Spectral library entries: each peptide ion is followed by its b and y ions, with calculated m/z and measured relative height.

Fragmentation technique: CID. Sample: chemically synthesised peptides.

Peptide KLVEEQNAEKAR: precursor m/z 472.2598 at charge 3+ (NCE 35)
171.131 2 b3^2
175.119 16 y1
187.629 15 y3^2
235.652 2 b4^2
242.186 12 b2
246.156 52 y2
287.669 4 y5^2
300.174 40 b5^2
341.255 38 b3
344.690 49 y6^2
364.203 26 b6^2
374.251 5 y3
408.720 14 y7^2
421.224 17 b7^2
456.743 24 b8^2
503.294 3 y4
521.264 7 b9^2
537.762 58 y9^2
574.331 6 y5
585.312 28 b10^2
587.297 64 y10^2
599.340 68 b5
620.830 32 b11^2
643.839 84 y11^2
688.374 100 y6
727.398 54 b6
816.432 5 y7
945.475 6 y8
1041.521 2 b9
1074.517 2 y9

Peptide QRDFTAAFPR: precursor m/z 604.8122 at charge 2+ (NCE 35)
175.119 6 y1
272.172 30 y2
285.167 30 b2
331.685 5 y6^2
360.177 1 b6^2
395.696 15 b7^2
400.194 35 b3
405.219 7 y7^2
419.240 22 y3
462.732 3 y8^2
469.230 2 b8^2
490.277 25 y4
517.756 13 b9^2
540.783 18 y9^2
547.262 16 b4
561.314 70 y5
648.310 4 b5
662.362 31 y6
719.347 12 b6
790.384 27 b7
809.430 82 y7
924.457 100 y8
937.453 82 b8
1034.505 20 b9

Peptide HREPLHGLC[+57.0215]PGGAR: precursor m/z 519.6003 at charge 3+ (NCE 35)
175.119 28 y1
229.130 2 y5^2
246.156 3 y2
260.635 3 b4^2
294.167 9 b2
303.178 8 y3
309.145 8 y6^2
317.177 3 b5^2
360.199 6 y4
365.687 3 y7^2
385.706 64 b6^2
394.198 3 y8^2
414.217 61 b7^2
423.210 12 b3
457.252 100 y5
462.727 67 y9^2
470.759 53 b8^2
550.775 61 b9^2
567.795 19 y11^2
599.301 5 b10^2
617.282 53 y6
627.812 11 b11^2
632.317 9 y12^2
633.347 47 b5
656.322 9 b12^2
691.841 11 b13^2
710.367 5 y13^2
730.366 23 y7
770.406 16 b6
787.388 75 y8
924.447 5 y9
940.511 3 b8

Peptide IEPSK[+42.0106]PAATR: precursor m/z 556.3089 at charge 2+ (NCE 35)
243.134 4 b2
435.246 100 y8^2
499.767 1 y9^2
515.294 5 y5
597.324 3 b5
869.484 13 y8

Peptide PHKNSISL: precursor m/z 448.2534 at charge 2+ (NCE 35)
132.102 3 y1
219.134 35 y2
235.119 38 b2
332.218 1 y3
339.190 13 b6^2
363.214 5 b3
382.706 30 b7^2
399.727 100 y7^2
419.250 1 y4
477.257 4 b4
533.293 2 y5
564.289 4 b5
661.388 50 y6
677.373 37 b6
764.405 4 b7
798.447 12 y7

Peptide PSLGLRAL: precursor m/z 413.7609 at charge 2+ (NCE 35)
185.092 39 b2
203.139 3 y2
298.176 16 b3
312.695 8 b6^2
321.719 6 y6^2
348.214 15 b7^2
355.198 9 b4
359.240 11 y3
365.235 2 y7^2
468.282 7 b5
472.324 15 y4
529.346 98 y5
624.383 4 b6
642.430 100 y6
695.420 2 b7
729.462 51 y7

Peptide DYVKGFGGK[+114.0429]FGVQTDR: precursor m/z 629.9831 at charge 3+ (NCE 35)
279.098 36 b2
290.146 3 y2
309.664 1 y5^2
355.679 1 b6^2
378.166 16 b3
384.190 1 b7^2
391.194 20 y3
411.709 12 y7^2
412.701 1 b8^2
506.261 2 b4
519.252 57 y4
532.778 9 y8^2
533.769 19 b9^2
561.289 16 y9^2
563.282 7 b5
589.799 12 y10^2
607.304 16 b10^2
618.321 45 y5
635.814 1 b11^2
663.333 6 y11^2
675.342 100 y6
685.349 11 b12^2
691.844 38 y12^2
710.351 24 b6
749.378 10 b13^2
755.892 47 y13^2
767.372 9 b7
799.902 3 b14^2
805.426 41 y14^2
822.410 66 y7
824.394 8 b8
857.415 10 b15^2
1066.532 8 b9
1121.570 1 y9

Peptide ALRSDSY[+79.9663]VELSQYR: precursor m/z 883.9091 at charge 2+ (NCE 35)
338.182 6 y2
341.230 19 b3
428.262 7 b4
437.179 1 b7^2
447.738 3 y7^2
466.241 14 y3
543.289 81 b5
553.273 43 y4
569.252 2 y8^2
607.776 3 b10^2
630.321 4 b6
651.292 1 b11^2
666.357 57 y5
670.282 2 y10^2
713.798 2 y11^2
715.322 1 b12^2
791.849 40 y12^2
795.400 27 y6
796.853 2 b13^2
848.391 18 y13^2
873.350 3 b7
894.468 13 y7
972.419 19 b8
1101.461 45 b9
1137.498 10 y8
1214.545 41 b10
1224.530 100 y9
1301.577 4 b11
1339.557 20 y10
1426.589 39 y11
1429.636 9 b12
1592.699 15 b13

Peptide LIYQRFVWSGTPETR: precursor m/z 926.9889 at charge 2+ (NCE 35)
276.167 30 y2
390.239 1 b3
405.209 2 y3
467.225 5 y8^2
502.262 25 y4
518.297 3 b4
553.811 1 b8^2
603.310 6 y5
660.331 25 y6
668.344 4 y11^2
674.398 23 b5
676.362 2 b11^2
724.888 2 b12^2
732.373 5 y12^2
747.363 36 y7
813.905 9 y13^2
821.467 12 b6
839.933 2 b14^2
870.447 5 y14^2
920.535 6 b7
933.442 28 y8
1032.511 37 y9
1106.615 25 b8
1179.579 64 y10
1193.647 13 b9
1250.668 11 b10
1335.680 2 y11
1351.716 45 b11
1577.811 100 b13
1678.859 12 b14

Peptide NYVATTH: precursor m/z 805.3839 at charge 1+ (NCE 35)
257.124 34 y2
278.114 18 b2
358.172 55 y3
377.182 69 b3
429.209 100 y4
448.219 39 b4
528.278 76 y5
549.267 32 b5
650.314 37 b6
691.341 31 y6

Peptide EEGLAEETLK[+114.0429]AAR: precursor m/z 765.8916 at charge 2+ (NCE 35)
246.156 14 y2
259.092 4 b2
316.114 6 b3
317.193 49 y3
387.235 2 y6^2
429.198 5 b4
500.235 8 b5
516.278 4 y8^2
551.796 19 y9^2
559.331 81 y4
608.338 8 y10^2
629.278 8 b6
636.849 50 y11^2
643.317 3 b11^2
672.415 41 y5
678.836 1 b12^2
701.370 10 y12^2
773.463 64 y6
859.368 7 b8
902.505 94 y7
972.452 13 b9
1031.548 100 y8
1102.585 95 y9
1214.590 21 b10
1215.669 12 y10
1272.691 6 y11
1285.627 13 b11
1356.664 15 b12

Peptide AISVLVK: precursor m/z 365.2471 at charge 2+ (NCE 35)
147.113 4 y1
185.128 28 b2
246.181 2 y2
272.160 2 b3
329.729 1 y6^2
359.265 6 y3
371.229 2 b4
458.334 3 y4
484.313 1 b5
545.366 100 y5
583.381 4 b6
658.450 1 y6